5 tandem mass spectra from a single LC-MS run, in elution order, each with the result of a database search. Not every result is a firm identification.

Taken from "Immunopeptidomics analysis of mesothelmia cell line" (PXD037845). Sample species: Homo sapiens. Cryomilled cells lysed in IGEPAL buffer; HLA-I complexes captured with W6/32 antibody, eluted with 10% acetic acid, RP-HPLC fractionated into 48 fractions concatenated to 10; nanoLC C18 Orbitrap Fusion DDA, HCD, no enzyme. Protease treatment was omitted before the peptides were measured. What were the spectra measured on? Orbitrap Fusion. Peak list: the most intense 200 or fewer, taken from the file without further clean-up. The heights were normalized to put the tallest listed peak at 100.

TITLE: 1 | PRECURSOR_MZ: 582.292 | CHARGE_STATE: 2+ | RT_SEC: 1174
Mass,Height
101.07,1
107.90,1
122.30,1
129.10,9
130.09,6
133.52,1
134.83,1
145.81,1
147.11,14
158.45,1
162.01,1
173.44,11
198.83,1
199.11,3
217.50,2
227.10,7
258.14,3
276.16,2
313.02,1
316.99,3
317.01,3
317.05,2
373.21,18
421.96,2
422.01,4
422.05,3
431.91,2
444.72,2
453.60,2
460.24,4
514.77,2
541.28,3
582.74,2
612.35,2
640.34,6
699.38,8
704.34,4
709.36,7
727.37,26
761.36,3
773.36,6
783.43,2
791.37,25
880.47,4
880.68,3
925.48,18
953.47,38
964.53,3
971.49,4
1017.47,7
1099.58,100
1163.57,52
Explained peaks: 1163.57: p | 791.37: b7 | 373.21: y3 | 147.11: y1 | 129.10: y1-18 | 1017.47: b9 | 130.09: y1-17 | 773.36: b7-18 | 704.34: b6 | 460.24: y4 | 258.14: b2 | 444.72: b8(2+) | 276.16: y2 | 101.07: imm. Q
First choice: KESQKCSPEK [likely]

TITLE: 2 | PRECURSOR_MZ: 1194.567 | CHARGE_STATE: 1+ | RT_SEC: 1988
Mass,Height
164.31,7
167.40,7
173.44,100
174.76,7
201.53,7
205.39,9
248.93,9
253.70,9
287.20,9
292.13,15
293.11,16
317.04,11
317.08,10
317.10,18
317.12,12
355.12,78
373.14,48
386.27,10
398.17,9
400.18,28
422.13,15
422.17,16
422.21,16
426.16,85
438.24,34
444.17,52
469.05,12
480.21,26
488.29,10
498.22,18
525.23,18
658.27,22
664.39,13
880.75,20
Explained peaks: 444.17: b4 | 373.14: b3 | 438.24: y3 | 400.18: int(NAVD) | 658.27: b6 | 525.23: b5-18 | 292.13: y2-18
First choice: EENAVDVKQY [very likely]
Mods: none | Elemental formula: C51H79N13O20 | Intensity explained: 28% | Protein's organism: Homo sapiens

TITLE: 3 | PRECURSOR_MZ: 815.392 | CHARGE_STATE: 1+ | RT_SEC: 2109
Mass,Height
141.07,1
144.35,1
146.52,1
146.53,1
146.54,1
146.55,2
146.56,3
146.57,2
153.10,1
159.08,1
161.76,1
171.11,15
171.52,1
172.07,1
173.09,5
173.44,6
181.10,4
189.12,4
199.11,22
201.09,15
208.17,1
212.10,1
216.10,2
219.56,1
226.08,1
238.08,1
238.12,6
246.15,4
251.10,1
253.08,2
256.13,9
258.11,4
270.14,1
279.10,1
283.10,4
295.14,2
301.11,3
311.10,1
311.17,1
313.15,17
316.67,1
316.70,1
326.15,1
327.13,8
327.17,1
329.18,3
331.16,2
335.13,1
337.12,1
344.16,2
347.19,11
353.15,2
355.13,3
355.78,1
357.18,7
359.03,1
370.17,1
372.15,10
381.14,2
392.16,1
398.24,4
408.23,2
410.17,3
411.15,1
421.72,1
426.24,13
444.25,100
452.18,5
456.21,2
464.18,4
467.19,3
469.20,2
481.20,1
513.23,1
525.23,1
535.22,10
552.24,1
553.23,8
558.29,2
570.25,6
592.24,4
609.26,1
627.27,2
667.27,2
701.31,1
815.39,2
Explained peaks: 444.25: y5 | 199.11: int(PT) | 313.15: int(NPT) | 171.11: y2-18 | 201.09: b2 | 426.24: y5-18 | 347.19: y4 | 372.15: b4 | 256.13: int(PTG) | 553.23: b6-17 | 238.12: int(PTG-18) | 570.25: b6 | 173.09: a2 | 452.18: b5-17 | 189.12: y2 | 181.10: int(PT-18) | 246.15: y3 | 283.10: int(EGN-18) | 258.11: b3 | 301.11: int(EGN) | 329.18: y4-18 | 355.13: b4-17 | 469.20: b5 | 627.27: b7 | 344.16: a4 | 815.39: p | 295.14: int(NPT-18) | 558.29: y6 | 216.10: int(TGG) | 667.27: b8-17 | 552.24: b6-18 | 609.26: b7-18 | 172.07: int(GN) | 212.10: int(NP) | 370.17: int(GNPT) | 141.07: int(TG-18) | 159.08: int(TG)
First choice: AEGNPTGGL [near certain]
Mods: none | Elemental formula: C33H54N10O14 | Intensity explained: 75% | Protein's organism: Homo sapiens

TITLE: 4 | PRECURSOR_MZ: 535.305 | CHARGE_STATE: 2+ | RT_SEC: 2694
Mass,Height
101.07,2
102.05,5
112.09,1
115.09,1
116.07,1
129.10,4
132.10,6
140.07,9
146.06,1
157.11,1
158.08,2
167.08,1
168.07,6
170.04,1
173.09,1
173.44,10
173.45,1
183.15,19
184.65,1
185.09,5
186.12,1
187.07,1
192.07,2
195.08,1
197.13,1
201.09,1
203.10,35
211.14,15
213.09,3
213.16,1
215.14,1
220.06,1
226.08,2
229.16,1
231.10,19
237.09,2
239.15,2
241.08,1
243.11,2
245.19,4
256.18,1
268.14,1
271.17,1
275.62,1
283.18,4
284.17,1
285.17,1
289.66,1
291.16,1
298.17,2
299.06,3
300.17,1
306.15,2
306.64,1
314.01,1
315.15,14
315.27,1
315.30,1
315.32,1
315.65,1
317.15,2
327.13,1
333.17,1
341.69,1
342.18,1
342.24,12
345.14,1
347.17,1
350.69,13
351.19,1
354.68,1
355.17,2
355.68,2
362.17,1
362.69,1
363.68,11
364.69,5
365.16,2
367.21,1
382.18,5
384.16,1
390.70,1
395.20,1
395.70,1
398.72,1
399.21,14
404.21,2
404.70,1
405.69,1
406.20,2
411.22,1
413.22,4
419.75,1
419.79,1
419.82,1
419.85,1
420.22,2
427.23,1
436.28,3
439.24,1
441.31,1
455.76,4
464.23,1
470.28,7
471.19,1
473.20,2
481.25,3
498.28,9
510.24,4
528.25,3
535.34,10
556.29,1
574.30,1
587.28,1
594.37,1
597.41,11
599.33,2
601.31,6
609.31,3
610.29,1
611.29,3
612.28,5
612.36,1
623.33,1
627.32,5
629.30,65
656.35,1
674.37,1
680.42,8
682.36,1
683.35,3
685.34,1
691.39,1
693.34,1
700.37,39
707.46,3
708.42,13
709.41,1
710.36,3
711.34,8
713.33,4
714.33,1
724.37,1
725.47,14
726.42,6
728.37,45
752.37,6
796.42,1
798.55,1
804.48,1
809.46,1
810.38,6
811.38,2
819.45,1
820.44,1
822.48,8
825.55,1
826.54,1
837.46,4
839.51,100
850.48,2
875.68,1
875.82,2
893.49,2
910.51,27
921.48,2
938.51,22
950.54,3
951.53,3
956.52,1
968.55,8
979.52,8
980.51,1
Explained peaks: 839.51: y7 | 629.30: b5 | 728.37: b6 | 700.37: a6 | 203.10: a2 | 910.51: a8 | 938.51: b8 | 183.15: int(PL-28) | 231.10: b2 | 211.14: int(PL) | 725.47: y6 | 399.21: int(NQR) | 315.15: b5(2+) | 342.24: y3 | 597.41: y5 | 498.28: int(NQRV) | 711.34: b6-17 | 822.48: y7-17 | 968.55: y8 | 601.31: a5 | 132.10: y1 | 612.28: b5-17 | 364.69: b6(2+) | 102.05: imm. E | 245.19: y2 | 413.22: b7(2+) | 213.09: b2-18 | 611.29: b5-18 | 528.25: int(ENQR) | 951.53: y8-17 | 710.36: b6-18 | 950.54: y8-18 | 473.20: b4 | 243.11: int(NQ) | 317.15: a3 | 355.68: b6-18(2+) | 306.15: b5-18(2+) | 404.21: b7-18(2+) | 921.48: b8-17 | 101.07: imm. Q | 404.70: b7-17(2+) | 112.09: imm. R-17 | 441.31: y4 | 197.13: int(VP) | 345.14: b3 | 285.17: int(QR) | 327.13: b3-18 | 306.64: b5-17(2+) | 256.18: int(RV)
First choice: TENQRVPLI [near certain]
Mods: none | Elemental formula: C46H80N14O15 | Intensity explained: 68% | Protein's organism: Homo sapiens

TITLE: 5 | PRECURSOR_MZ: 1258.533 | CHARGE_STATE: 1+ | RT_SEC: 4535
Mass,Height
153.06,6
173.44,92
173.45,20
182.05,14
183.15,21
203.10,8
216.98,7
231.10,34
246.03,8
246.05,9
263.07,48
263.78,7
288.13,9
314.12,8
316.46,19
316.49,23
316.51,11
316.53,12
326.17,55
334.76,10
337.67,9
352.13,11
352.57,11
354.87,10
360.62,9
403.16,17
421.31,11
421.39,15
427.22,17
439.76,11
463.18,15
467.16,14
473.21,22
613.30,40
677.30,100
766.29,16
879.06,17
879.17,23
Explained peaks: 677.30: y5 | 326.17: int(PID) | 613.30: y5-64 | 231.10: b2 | 473.21: int(PIDM[Oxidation]) | 403.16: y3-64 | 467.16: y3 | 352.13: y2 | 288.13: y2-64 | 203.10: a2
First choice: TEYSTPIDM[Oxidation]W [very likely]
Mods: oxidation on M9 | Elemental formula: C56H79N11O20S | Intensity explained: 39% | Protein's organism: Homo sapiens